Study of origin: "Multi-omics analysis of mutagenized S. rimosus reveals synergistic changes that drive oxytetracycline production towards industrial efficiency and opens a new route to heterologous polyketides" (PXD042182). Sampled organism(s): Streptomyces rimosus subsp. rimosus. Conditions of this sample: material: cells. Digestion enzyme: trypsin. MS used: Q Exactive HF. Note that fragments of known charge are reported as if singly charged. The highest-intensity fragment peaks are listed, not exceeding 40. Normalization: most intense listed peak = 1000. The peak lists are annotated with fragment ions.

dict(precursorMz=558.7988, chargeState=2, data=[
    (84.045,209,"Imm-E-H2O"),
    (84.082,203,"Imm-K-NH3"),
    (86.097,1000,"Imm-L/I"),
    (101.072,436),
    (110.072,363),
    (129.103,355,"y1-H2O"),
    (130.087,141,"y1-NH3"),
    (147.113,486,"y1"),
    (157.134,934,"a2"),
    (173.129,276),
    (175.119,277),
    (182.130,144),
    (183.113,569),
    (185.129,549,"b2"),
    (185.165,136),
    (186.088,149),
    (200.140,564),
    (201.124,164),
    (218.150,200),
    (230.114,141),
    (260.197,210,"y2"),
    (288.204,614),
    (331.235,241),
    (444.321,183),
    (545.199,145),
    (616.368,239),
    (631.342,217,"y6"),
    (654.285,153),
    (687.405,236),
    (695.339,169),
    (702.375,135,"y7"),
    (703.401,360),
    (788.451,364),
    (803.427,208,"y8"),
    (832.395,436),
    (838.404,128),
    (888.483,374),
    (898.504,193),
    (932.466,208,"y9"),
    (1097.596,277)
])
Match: ALETAAADNLK, probability 99%
Modified residues: none
Precursor error: +0.7 ppm
Cleavages seen: 6 of 10
Source protein: NAD/NADP-dependent betaine aldehyde dehydrogenase (betB1, A0ABY3Z0Z9)
Organism: Streptomyces rimosus
Observed mass: 1115.583 Da
Order taken from the database: A1-L2, A6-N9